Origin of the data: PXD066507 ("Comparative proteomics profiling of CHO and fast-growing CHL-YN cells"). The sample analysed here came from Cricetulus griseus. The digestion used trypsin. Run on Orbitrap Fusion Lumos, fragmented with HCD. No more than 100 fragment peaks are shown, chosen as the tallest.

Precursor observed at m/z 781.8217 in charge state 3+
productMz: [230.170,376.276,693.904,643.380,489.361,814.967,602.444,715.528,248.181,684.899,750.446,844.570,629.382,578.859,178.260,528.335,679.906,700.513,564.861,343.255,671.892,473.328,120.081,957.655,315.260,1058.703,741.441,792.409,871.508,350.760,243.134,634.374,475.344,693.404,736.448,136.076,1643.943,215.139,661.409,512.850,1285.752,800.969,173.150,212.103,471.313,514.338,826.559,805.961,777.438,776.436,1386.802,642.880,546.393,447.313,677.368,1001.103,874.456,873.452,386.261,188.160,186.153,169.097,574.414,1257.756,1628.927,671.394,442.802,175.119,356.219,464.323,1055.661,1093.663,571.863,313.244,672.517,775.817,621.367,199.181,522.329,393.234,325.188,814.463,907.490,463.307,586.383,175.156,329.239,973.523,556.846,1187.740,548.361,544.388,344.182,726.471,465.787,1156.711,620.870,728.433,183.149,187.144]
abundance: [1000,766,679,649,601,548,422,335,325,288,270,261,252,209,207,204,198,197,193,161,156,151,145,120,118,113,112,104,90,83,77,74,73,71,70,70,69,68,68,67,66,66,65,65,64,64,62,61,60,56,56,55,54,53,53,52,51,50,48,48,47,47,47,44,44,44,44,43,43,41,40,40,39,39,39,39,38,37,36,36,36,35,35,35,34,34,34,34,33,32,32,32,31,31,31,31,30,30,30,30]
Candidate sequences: {"[TMT6plex]-IK[TMT6plex]PSGNTETLELLLK[TMT6plex]": "99%"}
Modifications: a TMT 6/10/11-plex tag on the N-terminus, a TMT 6/10/11-plex tag on K2 and a TMT 6/10/11-plex tag on K15
Mass error: +1.7 ppm
Intensity explained: 68%
Cleavages seen: 13 of 14
Protein match: Poly(A) RNA polymerase, mitochondrial (LOC100759832, A0A8C2MDN0)
Location: 431-445
Neutral mass: 2342.443 Da
Stretches of unproven order: P3-S4
Ion assignments: 187.144 is internal TL-CO; 215.139 is internal TL; 230.170 is cleaved tag; 243.134 is internal LE; 315.260 is a1; 343.255 is b1; 344.182 is internal ETL; 350.760 is b2++; 356.219 is internal LEL; 376.276 is y1; 442.802 is b4++; 471.313 is b5++; 489.361 is y2; 528.335 is b6++; 578.859 is b7++; 602.444 is y3; 634.374 is b8-H2O++; 643.380 is b8++; 672.517 is a2; 684.899 is b9-H2O++; 693.404 is y10-NH3++; 693.904 is b9++; 700.513 is b2; 715.528 is y4; 741.441 is b10-H2O++; 750.446 is b10++; 775.817 is p-H2O+++; 805.961 is b11-H2O++; 814.967 is b11++; 826.559 is y5-H2O; 844.570 is y5; 871.508 is b12++; 957.655 is y6; 1001.103 is y14++; 1055.661 is b6; 1058.703 is y7; 1156.711 is b7; 1187.740 is y8; 1257.756 is a8; 1285.752 is b8; 1386.802 is b9; 1628.927 is b11; 1643.943 is y13